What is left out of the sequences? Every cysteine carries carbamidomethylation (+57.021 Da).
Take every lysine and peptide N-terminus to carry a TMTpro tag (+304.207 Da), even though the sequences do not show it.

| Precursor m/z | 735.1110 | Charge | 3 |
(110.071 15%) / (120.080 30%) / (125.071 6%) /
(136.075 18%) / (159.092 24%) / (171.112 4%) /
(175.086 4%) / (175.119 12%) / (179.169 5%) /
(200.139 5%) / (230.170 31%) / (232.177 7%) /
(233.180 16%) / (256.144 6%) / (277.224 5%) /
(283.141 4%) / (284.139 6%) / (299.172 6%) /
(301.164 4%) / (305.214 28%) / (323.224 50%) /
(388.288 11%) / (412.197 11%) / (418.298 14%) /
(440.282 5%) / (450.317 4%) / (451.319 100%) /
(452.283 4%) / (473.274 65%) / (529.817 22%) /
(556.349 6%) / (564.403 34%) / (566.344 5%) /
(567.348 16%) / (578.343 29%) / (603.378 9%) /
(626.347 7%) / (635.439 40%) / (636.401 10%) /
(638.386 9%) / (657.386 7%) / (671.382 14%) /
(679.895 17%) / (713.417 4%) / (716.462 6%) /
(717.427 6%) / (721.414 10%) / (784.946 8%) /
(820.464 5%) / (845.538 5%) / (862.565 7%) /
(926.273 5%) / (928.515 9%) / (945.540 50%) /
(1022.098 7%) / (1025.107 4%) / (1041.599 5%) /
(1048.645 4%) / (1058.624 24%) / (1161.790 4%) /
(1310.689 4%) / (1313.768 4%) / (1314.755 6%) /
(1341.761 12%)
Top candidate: RAQLGDLPWQVAIK (prob. 99%)
PTMs: only the fixed ones
Chemical formula: C89[13C]14H169N23[15N]4O25
Monoisotopic mass: 2202.3134 Da
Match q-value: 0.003
Source protein: Complement factor I (CFI, P05156)
Organism: Homo sapiens
Residues whose order the peaks leave open: R1-D6, Q10-V11
Peaks accounted for:
- imm. W, 159.092
- LG internal, 171.112
- PW-CO internal, 256.144
- PW internal, 284.139
- QLG internal, 299.172
- intact tag, 305.214
- PWQ internal, 412.197
- y1, 451.319
- b6^2+, 473.274
- b7^2+, 529.817
- y2, 564.403
- b8^2+, 578.343
- y3, 635.439
- b9^2+, 671.382
- b11^2+, 784.946
- b12^2+, 820.464
- y5-NH3, 845.538
- y5, 862.565
- b6-NH3, 928.515
- b6, 945.540
- b7-NH3, 1041.599
- y6, 1048.645
- b7, 1058.624
- a9, 1313.768
- b9, 1341.761

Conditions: Source species: Homo sapiens. Proteins were proteolysed with trypsin. Acquired on Orbitrap Exploris 480 with HCD.